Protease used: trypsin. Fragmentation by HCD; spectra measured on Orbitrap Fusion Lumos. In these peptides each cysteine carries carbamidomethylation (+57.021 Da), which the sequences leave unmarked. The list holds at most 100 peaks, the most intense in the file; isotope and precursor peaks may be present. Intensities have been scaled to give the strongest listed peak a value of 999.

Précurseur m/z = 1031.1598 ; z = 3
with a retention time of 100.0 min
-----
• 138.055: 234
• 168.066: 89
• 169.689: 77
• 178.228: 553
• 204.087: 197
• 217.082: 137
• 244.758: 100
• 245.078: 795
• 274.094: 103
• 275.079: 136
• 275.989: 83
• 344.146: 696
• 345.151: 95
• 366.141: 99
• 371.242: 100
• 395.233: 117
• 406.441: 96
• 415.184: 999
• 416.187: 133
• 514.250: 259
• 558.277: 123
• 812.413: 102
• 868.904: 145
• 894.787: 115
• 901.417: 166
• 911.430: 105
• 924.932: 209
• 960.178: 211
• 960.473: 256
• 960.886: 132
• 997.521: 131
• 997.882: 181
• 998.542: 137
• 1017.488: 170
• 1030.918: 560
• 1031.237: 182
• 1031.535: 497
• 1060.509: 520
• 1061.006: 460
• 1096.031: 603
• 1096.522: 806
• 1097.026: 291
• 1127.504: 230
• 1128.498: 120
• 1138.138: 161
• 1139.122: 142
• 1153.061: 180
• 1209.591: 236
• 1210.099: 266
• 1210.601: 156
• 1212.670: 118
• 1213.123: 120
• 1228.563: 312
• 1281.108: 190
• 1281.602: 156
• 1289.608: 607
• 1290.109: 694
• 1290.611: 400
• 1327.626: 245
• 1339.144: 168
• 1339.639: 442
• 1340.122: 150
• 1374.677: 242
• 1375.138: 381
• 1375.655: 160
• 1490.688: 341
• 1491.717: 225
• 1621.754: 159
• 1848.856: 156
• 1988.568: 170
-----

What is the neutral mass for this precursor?
3090.458 Da, calculated as (m/z − 1.00728) × 3.

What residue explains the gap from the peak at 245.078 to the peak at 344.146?
A residue mass of 99.068, that of valine (V), matches the observed gap of 99.068.

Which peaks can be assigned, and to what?
395.233 -> y3 +FTK | 911.430 -> y7 | 1127.504 -> y9 +SE | 1228.563 -> y10 +T | 1327.626 -> y11 +V | 1490.688 -> y12 +Y | 1848.856 -> y15 +LNM | 924.932 -> y15++ | 1060.509 -> y18++ +SLA | 1096.031 -> y19++ +A | 1209.591 -> y21++ +NL | 1289.608 -> y22++ +C | 1339.144 -> y23++ +V | 245.078 -> b2 +DE | 344.146 -> b3 +V | 415.184 -> b4 +A | 514.250 -> b5 +V | 901.417 -> b8 +CNL | 1340.122 -> b24-H2O++ | 217.082 -> a2 | 345.151 -> b3 isotope | 416.187 -> b4 isotope | 1061.006 -> y18++ isotope | 1128.498 -> y9 isotope | 1210.099 -> y21++ isotope | 1210.601 -> y21++ 2nd isotope | 1290.109 -> y22++ isotope | 1290.611 -> y22++ 2nd isotope | 1339.639 -> y23++ isotope

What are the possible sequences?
{"DEVAVCNLASLALNMYVTSEHTYDFTK": "confident"}